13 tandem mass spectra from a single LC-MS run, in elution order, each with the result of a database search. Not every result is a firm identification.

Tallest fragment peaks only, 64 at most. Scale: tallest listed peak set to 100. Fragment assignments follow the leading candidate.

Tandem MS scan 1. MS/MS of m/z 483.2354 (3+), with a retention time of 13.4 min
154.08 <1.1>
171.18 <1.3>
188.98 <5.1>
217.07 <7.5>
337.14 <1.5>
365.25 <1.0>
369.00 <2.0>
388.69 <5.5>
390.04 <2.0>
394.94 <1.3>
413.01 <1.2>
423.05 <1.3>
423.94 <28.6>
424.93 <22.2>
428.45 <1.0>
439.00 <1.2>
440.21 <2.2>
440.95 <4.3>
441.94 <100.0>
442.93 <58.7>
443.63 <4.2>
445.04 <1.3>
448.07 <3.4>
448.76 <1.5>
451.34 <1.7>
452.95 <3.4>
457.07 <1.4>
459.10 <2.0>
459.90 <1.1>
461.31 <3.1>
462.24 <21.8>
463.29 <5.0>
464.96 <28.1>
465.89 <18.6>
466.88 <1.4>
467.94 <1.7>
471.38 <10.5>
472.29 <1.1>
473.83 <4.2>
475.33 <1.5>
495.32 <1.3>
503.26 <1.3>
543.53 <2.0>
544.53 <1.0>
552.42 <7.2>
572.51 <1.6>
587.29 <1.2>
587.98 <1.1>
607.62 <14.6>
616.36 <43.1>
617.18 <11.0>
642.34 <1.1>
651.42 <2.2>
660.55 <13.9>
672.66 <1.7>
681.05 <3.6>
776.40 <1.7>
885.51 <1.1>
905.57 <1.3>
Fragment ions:
y10²⁺	616.36
b2 +ES	217.07
a2	188.98
y10-H2O²⁺ or y10-NH3²⁺	607.62
Best hit: ESSK[+43.0058]DEEPLKDK (very likely, 90%)
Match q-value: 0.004
Observed mass: 1446.684 Da
Stretches of unproven order: E1-S2, S3-K12

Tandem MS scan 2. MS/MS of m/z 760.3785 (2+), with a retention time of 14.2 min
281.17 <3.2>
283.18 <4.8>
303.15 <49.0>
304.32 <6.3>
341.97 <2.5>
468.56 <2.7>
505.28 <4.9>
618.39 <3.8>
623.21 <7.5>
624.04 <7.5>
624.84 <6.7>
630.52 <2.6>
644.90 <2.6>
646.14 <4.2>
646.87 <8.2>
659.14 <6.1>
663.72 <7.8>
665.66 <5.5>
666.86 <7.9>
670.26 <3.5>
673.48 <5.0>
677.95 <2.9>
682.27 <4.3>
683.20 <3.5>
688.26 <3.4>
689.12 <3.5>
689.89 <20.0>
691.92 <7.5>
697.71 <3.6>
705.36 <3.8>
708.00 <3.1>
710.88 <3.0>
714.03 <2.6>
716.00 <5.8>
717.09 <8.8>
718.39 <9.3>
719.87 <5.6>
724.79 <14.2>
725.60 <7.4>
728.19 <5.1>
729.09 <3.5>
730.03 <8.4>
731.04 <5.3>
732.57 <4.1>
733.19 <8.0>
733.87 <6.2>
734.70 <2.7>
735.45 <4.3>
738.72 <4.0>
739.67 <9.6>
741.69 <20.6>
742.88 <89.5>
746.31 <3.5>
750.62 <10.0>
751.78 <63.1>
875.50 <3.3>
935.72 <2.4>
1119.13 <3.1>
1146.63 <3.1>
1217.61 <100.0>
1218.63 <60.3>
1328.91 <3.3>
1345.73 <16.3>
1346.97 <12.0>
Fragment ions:
y2 +KR	303.15
y9	1146.63
y11²⁺ +HV	691.92
b10	1217.61
b11 +K	1345.73
precursor-H2O²⁺	751.78
b10+i	1218.63
Best hit: HHVLHDQNVDKR with a sodium ion in place of a proton (+21.982 Da) (unlocalised) (very likely, 90%)
Observed mass: 1518.742 Da

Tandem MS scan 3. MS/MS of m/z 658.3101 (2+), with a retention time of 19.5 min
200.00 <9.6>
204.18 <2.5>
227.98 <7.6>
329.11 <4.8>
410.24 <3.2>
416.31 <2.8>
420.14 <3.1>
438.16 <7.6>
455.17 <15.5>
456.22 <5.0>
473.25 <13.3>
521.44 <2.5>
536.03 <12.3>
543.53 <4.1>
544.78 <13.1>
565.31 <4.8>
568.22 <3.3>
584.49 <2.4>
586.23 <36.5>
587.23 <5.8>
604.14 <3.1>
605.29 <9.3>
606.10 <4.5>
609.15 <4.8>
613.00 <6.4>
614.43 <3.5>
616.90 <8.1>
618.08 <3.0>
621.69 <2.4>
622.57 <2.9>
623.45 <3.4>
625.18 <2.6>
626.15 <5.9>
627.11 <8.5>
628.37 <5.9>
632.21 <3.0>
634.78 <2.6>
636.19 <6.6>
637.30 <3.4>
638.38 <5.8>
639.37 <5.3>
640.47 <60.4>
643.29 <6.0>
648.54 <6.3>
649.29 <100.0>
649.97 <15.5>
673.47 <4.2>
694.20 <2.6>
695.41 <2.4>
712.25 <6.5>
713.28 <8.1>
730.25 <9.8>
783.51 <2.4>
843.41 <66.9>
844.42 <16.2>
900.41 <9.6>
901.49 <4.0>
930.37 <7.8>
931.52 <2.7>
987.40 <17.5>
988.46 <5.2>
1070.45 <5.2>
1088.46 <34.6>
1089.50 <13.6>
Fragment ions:
y4	416.31
y5 +G	473.25
y11²⁺	565.31
b7	843.41
b8 +G	900.41
b6-NH3	712.25
a10	1070.45
y5-H2O or b4-NH3	455.17
precursor-H2O²⁺	649.29
b8+i	901.49
Best hit: [+57.0215]-ETPSQENGPTAK (toss-up, 45%); else E[+57.0215]TPSQENGPTAK (long shot, 20%); else ETPSQE[+57.0215]NGPTAK (long shot, 5%)
Positional isomers that this scan does not fully resolve.
Observed mass: 1314.606 Da

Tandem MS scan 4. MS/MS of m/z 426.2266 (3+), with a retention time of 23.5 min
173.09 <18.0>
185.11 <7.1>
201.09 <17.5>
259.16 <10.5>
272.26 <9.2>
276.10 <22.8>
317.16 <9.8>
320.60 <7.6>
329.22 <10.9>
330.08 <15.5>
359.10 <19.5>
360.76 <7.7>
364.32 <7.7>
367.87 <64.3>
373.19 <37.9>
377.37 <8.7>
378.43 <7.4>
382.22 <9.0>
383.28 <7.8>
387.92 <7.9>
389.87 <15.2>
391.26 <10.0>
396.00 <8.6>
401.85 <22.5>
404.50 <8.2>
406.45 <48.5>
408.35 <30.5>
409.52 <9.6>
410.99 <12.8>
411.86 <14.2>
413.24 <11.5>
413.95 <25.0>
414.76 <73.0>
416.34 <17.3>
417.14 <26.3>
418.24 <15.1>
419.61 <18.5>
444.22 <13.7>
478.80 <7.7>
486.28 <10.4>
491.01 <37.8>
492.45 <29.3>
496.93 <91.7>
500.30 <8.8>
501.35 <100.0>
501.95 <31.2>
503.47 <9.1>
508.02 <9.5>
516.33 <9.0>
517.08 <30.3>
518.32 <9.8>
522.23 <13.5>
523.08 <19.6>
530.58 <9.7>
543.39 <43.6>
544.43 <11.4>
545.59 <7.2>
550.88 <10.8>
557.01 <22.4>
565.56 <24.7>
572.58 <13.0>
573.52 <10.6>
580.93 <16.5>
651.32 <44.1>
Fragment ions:
y3 +TPR	373.19
y4 +I	486.28
y5 +G	543.39
y9²⁺	501.35
y10²⁺ +Q	565.56
b2 +FQ	276.10
b6²⁺	367.87
b9²⁺ +GIT	503.47
y6-H2O²⁺	320.60
y2 or y5²⁺	272.26
y5+i	544.43
Best hit: FQNKTN[+0.9840]GITPR (likely, 70%); else FQN[+0.9840]KTNGITPR (long shot, 25%)
Positional isomers that this scan does not fully resolve.
Observed mass: 1275.658 Da

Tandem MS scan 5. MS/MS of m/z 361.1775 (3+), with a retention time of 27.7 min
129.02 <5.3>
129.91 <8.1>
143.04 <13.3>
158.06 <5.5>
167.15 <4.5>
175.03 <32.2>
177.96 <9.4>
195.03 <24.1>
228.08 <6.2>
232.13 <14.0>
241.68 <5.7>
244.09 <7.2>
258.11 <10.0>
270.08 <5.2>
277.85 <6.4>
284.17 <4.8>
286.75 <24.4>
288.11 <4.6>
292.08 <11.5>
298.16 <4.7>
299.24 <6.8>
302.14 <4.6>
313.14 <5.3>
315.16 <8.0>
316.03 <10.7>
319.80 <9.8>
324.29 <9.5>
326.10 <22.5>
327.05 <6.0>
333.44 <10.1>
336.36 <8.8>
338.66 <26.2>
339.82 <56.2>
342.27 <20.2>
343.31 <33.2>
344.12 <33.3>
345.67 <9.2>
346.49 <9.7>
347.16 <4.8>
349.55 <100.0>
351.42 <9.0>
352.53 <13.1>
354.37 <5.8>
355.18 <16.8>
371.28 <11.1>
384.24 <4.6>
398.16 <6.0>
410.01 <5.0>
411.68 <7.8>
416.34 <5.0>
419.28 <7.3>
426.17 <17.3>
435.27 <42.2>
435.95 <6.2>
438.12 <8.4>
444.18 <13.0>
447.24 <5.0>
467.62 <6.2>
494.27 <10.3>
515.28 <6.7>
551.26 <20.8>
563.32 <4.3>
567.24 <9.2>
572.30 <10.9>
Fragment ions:
y1 +R	175.03
y2 +G	232.13
y3 +T[-18.0106]	315.16
y4 +T	416.34
y5 +V	515.28
y5²⁺	258.11
y6 +G	572.30
y6²⁺	286.75
y8²⁺ +EW	444.18
b2 +GH	195.03
b5 +EWG	567.24
b7²⁺ +VT	384.24
y4-H2O	398.16
a2	167.15
Best hit: GHEWGVTT[-18.0106]GR (likely, 75%); else GHEWGVT[-18.0106]TGR (long shot, 15%)
Positional isomers that this scan does not fully resolve.
Observed mass: 1080.511 Da

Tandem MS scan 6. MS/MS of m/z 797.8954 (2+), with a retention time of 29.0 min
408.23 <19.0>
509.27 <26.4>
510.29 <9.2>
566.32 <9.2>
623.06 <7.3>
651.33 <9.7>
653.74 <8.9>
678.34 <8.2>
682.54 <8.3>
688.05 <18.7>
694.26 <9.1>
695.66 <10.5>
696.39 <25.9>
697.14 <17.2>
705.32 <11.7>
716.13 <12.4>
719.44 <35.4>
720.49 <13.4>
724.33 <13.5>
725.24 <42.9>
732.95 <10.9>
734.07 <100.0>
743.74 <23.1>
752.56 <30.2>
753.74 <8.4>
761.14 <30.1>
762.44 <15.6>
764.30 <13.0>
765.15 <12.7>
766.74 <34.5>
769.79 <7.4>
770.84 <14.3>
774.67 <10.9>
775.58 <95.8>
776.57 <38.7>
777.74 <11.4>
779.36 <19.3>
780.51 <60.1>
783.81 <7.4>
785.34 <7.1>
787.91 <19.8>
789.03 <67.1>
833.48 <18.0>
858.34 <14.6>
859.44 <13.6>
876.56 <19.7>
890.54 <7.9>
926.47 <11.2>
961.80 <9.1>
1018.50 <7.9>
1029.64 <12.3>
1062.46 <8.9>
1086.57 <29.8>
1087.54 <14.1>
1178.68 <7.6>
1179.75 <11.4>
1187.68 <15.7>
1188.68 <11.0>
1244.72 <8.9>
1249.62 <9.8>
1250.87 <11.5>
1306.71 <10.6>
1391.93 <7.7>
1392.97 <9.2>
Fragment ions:
y4	408.23
y5 +T	509.27
y7 +PI	719.44
y8 +N	833.48
y9 +K[+57.0215]	1018.50
y10 +C[+57.0215]	1178.68
y12 +AG	1306.71
y13²⁺ +C[+57.0215]	734.07
b6	762.44
b7 +N	876.56
b9 +PI	1086.57
b10 +T	1187.68
b11 +G	1244.72
b11²⁺	623.06
b12²⁺ +F	696.39
b7-H2O	858.34
precursor-H2O²⁺	789.03
y5+i	510.29
y7+i	720.49
b9+i	1087.54
b10+i	1188.68
Best hit: KC[+57.0215]AGC[+57.0215]K[+57.0215]NPITGFGK (likely, 70%)
Observed mass: 1593.776 Da

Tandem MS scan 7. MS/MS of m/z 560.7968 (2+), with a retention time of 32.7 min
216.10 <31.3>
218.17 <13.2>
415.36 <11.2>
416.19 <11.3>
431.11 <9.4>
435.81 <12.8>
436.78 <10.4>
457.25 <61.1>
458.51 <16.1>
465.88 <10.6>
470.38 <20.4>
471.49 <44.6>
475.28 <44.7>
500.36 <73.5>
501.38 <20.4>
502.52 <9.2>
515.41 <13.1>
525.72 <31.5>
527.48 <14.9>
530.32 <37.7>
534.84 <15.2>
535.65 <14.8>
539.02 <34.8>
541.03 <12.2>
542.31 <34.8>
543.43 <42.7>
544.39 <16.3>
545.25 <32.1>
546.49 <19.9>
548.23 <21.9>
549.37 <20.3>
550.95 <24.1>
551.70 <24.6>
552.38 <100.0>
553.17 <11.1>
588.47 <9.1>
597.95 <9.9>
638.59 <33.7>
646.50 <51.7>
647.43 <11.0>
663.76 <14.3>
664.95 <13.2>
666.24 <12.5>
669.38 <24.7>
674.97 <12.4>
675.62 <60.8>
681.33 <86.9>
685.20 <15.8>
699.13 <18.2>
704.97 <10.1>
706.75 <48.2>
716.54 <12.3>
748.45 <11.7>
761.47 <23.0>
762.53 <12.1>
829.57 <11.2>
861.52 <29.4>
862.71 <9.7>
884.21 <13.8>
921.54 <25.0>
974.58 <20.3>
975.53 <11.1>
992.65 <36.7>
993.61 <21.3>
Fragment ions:
y5	646.50
y6 +N[+0.9840]	761.47
y7 +C[+57.0215]	921.54
y8 +A	992.65
b4	475.28
b6 +C[+57.0215]L	748.45
b7 +L	861.52
b8 +L	974.58
b4-H2O	457.25
y5+i	647.43
y6+i	762.53
b7+i	862.71
y8+i	993.61
Best hit: KAC[+57.0215]N[+0.9840]C[+57.0215]LLLK (near certain, 98%)
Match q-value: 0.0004
Observed mass: 1119.579 Da
Stretches of unproven order: C5-L6

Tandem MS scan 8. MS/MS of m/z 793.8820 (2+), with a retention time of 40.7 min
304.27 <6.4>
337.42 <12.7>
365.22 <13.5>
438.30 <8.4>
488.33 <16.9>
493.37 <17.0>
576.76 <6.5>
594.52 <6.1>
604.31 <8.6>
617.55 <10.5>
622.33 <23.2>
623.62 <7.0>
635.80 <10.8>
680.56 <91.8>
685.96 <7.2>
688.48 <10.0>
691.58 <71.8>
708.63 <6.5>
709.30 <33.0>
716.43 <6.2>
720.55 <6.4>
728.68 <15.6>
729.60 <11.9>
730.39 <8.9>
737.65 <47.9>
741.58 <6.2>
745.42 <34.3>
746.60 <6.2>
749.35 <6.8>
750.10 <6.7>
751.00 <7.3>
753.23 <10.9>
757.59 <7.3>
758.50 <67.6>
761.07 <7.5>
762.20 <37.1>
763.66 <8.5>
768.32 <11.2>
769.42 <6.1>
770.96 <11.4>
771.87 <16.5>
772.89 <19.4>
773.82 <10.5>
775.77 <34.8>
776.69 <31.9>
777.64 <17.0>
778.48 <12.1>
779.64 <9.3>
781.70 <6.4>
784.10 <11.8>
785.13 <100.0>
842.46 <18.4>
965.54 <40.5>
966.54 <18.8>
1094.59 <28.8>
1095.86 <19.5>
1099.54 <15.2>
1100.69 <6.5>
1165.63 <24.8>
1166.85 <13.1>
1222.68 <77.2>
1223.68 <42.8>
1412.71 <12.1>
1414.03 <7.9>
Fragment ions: no assignments
Best hit: unidentified
Observed mass: 1585.749 Da

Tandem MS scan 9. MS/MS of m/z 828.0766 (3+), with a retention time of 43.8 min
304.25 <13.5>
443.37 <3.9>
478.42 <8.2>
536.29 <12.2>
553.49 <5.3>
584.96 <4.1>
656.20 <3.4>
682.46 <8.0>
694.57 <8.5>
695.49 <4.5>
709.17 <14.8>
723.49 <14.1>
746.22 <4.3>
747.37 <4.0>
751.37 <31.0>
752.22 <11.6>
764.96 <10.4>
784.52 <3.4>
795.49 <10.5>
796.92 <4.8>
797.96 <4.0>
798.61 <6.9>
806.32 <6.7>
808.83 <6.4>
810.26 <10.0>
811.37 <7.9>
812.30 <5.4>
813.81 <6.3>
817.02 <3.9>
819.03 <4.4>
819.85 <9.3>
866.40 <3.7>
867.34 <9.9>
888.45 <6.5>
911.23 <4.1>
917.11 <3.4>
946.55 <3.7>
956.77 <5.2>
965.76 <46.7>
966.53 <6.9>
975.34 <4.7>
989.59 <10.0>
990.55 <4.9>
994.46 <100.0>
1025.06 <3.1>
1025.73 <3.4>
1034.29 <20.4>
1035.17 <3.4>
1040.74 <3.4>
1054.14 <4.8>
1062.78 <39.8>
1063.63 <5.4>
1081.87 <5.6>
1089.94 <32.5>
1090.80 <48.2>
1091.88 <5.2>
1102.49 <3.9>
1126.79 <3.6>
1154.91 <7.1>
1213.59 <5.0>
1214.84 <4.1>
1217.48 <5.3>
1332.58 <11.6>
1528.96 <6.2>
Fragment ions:
y2 +ER	304.25
y5 +QFD	694.57
y7 +HG	888.45
y8 +T	989.59
y9 +I	1102.49
y16²⁺	917.11
y17²⁺ +P	965.76
y18²⁺ +H	1034.29
b4	553.49
b19²⁺	1089.94
b4-NH3	536.29
a6	723.49
y6 or b6	751.37
y5+i	695.49
y8+i	990.55
Best hit: [+57.0215]-VMKHPTDLDASKITHGQFDER (long shot, 20%); else VMK[+57.0215]HPTDLDASKITHGQFDER (long shot, 20%); else VMKH[+57.0215]PTDLDASKITHGQFDER (long shot, 20%); else VM[+57.0215]KHPTDLDASKITHGQFDER (long shot, 10%)
Positional isomers that this scan does not fully resolve.
Observed mass: 2481.208 Da

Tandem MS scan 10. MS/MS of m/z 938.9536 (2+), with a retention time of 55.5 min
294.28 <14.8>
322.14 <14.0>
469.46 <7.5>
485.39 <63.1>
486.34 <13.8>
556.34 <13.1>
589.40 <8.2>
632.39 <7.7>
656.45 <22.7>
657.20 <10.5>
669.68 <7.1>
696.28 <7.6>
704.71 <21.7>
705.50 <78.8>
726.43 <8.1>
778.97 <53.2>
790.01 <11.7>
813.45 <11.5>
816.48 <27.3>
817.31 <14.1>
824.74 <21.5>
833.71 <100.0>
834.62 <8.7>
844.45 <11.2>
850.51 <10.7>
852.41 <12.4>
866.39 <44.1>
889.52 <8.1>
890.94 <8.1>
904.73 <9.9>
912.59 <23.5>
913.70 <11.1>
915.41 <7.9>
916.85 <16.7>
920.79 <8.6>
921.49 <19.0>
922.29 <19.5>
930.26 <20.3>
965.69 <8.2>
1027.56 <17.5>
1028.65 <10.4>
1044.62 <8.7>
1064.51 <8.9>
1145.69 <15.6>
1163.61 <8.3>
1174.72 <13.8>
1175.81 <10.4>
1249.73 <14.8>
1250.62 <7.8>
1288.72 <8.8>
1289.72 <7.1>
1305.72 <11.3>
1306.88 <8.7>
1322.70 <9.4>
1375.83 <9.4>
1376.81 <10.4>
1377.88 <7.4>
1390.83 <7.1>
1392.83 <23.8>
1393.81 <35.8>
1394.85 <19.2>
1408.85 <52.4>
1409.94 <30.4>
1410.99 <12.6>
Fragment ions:
y6	589.40
y7 +H	726.43
y8 +S	813.45
y9 +V	912.59
y10 +D	1027.56
y11 +F	1174.72
y12²⁺ +H	656.45
y13 +P	1408.85
b2 +[+57.0215]-TY	322.14
b3 +F	469.46
b6 +PHF	850.51
b7 +D	965.69
b8 +V	1064.51
b10 +SH	1288.72
b15²⁺	866.39
y13-H2O	1390.83
a2	294.28
precursor-H2O²⁺	930.26
y9+i	913.70
y10+i	1028.65
y11+i	1175.81
b10+i	1289.72
y13+i	1409.94
Best hit: [+57.0215]-TYFPHFDVSHGSAQVK (likely, 65%)
Observed mass: 1875.893 Da

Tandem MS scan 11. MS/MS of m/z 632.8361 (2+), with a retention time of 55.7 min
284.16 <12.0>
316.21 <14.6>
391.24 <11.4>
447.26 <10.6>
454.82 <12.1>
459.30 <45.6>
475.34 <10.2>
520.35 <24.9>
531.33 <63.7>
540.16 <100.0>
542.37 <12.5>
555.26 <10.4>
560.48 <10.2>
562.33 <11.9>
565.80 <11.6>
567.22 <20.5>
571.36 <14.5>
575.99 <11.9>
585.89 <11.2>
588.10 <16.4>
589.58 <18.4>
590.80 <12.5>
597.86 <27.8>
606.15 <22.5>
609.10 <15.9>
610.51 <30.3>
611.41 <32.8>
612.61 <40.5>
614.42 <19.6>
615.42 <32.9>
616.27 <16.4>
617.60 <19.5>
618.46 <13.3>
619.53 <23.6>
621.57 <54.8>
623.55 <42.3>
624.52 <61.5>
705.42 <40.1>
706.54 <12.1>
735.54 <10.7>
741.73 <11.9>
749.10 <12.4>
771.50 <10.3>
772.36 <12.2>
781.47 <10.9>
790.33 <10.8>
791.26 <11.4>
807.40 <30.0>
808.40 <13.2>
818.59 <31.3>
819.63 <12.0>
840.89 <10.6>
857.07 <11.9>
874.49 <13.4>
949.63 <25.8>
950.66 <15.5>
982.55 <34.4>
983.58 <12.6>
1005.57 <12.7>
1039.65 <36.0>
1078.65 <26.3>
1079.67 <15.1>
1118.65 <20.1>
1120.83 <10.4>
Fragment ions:
y3 +MIK	391.24
y4 +E	520.35
y5 +K[+57.0215]	705.42
y6 +L	818.59
y7 +M	949.63
y7²⁺	475.34
y8 +E	1078.65
y8²⁺	540.16
y9²⁺ +V	589.58
b3 +SVE	316.21
b4 +M	447.26
b7 +LK[+57.0215]E	874.49
b8 +M	1005.57
b9 +I	1118.65
b5-H2O	542.37
y5+i	706.54
y6+i	819.63
y7+i	950.66
y8+i	1079.67
Best hit: SVEMLK[+57.0215]EMIK (likely, 70%)
Observed mass: 1263.658 Da

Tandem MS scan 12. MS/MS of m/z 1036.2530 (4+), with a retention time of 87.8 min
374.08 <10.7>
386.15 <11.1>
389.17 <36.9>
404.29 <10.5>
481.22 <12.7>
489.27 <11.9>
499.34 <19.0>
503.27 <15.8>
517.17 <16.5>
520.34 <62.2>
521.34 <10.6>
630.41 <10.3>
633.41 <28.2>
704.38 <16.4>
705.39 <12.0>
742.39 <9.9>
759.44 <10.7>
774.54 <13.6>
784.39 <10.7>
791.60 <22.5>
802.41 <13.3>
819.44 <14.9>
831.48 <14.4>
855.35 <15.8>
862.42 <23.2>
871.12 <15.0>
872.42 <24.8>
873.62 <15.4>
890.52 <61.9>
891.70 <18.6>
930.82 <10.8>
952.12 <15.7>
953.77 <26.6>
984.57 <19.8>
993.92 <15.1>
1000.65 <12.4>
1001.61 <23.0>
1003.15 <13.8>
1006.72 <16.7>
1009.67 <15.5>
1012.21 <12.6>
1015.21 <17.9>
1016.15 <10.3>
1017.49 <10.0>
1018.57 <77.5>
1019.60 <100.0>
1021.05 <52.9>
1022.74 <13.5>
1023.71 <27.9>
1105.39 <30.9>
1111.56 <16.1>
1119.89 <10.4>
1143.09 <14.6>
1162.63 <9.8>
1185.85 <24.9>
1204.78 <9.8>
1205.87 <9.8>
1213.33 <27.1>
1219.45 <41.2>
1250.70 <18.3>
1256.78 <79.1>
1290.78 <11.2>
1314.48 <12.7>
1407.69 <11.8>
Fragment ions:
y4	489.27
y7 +NEV	831.48
y11	1290.78
b10	984.57
b18²⁺	953.77
Best hit: AADEVAEGKLNDHFPLVVWQTGSGTQTN[+0.9840]MNVNEVISNR (long shot, 25%); else AADEVAEGKLNDHFPLVVWQTGSGTQTNMN[+0.9840]VNEVISNR (long shot, 20%); else AADEVAEGKLN[+0.9840]DHFPLVVWQTGSGTQTNMNVNEVISNR (long shot, 5%); else AADEVAEGKLNDHFPLVVWQ[+0.9840]TGSGTQTNMNVNEVISNR (long shot, 5%)
Positional isomers that this scan does not fully resolve.
Observed mass: 4140.983 Da

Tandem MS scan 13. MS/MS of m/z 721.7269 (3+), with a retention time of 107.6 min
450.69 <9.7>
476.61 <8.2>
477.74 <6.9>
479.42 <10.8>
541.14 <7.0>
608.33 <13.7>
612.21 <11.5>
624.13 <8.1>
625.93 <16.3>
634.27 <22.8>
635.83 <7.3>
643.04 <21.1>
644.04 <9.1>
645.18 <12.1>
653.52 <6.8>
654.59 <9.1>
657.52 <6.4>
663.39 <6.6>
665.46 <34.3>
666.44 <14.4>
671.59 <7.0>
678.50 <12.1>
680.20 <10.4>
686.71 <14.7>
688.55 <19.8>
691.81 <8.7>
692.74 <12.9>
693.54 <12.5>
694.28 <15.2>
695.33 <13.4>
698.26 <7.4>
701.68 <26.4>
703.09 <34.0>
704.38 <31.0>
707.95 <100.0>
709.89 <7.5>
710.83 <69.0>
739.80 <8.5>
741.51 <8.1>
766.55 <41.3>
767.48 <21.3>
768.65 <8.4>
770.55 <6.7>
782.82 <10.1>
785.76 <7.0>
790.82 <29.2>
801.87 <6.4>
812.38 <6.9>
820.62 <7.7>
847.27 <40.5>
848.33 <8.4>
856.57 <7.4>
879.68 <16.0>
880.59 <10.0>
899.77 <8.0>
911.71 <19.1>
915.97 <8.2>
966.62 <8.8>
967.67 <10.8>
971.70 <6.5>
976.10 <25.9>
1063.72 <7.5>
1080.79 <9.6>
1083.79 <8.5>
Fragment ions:
y4	479.42
y5 +E	608.33
y6 +G	665.46
y7 +T	766.55
y8 +L	879.68
y9 +S	966.62
y10 +N	1080.79
y10²⁺	541.14
y15²⁺	790.82
y16²⁺ +L	847.27
b6	671.59
b7 +V	770.55
b8 +E	899.77
b10 +AL	1083.79
b12²⁺ +NS	643.04
y10-NH3	1063.72
b6-H2O	653.52
b18-H2O²⁺	971.70
y6+i	666.44
y7+i	767.48
y8+i	880.59
Best hit: [+43.0058]-AVEKLSVEALNSLTGEFKGK (likely, 65%); else AVEK[+43.0058]LSVEALNSLTGEFKGK (long shot, 15%)
Positional isomers that this scan does not fully resolve.
Observed mass: 2162.159 Da

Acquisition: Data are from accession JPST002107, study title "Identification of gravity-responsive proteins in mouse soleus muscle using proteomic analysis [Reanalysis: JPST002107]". The sample was taken from Mus musculus. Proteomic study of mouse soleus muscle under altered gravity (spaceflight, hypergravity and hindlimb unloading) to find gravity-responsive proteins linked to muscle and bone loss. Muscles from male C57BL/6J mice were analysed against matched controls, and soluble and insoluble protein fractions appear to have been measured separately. Proteolysis: trypsin. Mass spectrometer: LTQ Orbitrap Elite. Fragment tolerance: 0.5 m/z.